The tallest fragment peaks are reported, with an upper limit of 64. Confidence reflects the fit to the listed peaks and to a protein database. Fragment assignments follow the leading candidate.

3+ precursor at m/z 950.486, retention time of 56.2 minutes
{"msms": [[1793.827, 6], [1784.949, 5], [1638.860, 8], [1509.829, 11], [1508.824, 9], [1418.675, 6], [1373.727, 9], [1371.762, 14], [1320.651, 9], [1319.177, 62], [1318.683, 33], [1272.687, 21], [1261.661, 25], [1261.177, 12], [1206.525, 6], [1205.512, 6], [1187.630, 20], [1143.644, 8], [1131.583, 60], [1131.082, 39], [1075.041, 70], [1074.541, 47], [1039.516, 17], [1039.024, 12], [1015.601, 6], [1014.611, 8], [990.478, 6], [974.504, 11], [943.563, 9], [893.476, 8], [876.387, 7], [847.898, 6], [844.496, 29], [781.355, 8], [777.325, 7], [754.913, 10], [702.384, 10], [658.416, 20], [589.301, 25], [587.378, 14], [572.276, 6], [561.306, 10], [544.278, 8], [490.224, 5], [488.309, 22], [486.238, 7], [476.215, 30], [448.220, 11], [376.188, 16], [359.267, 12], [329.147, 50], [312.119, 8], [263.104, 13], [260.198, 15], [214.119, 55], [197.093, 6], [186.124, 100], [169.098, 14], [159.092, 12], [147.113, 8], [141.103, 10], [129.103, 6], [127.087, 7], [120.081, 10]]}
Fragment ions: 147.11 [y1 +K], 260.20 [y2 +L], 359.27 [y3 +V], 488.31 [y4 +E], 587.38 [y5 +V], 658.42 [y6 +A], 844.50 [y7 +W], 943.56 [y8 +V], 1014.61 [y9 +A], 1143.64 [y10 +E], 1272.69 [y11 +E], 1371.76 [y12 +V], 1508.82 [y13 +H], 754.91 [y13^2], 974.50 [y16^2 +YFE], 1039.02 [y17^2 +E], 1074.54 [y18^2 +A], 1131.08 [y19^2 +I], 1187.63 [y20^2 +L], 1318.68 [y22^2 +DF], 214.12 [b2 +NV], 329.15 [b3 +D], 476.22 [b4 +F], 589.30 [b5 +L], 702.38 [b6 +I], 129.10 [y1-H2O], 197.09 [b2-NH3], 312.12 [b3-NH3], 572.28 [b5-NH3], 186.12 [a2], 448.22 [a4], 561.31 [a5], 263.10 [DF internal], 376.19 [DFL internal], 486.24 [EAVW internal], 120.08 [imm F], 159.09 [imm W], 1039.52 [y17^2 isotope], 1075.04 [y18^2 isotope], 1131.58 [y19^2 isotope], 1319.18 [y22^2 isotope], 1509.83 [y13 isotope]
Candidates, best first:
* NVDFLIAEYFEHVEEAVWAVEVLK, probability 0.99
Modifications: none; Intensity explained: 84%; Protein: S-methylmethionine--homocysteine S-methyltransferase BHMT2 (BHMT2, Q9H2M3); Precursor neutral mass: 2848.436 Da; Stretches of unproven order: N1-V2, Y9-E11

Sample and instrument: The origin of the sample is Homo sapiens. Enzyme used for proteolysis: trypsin. Fragmentation was done with HCD.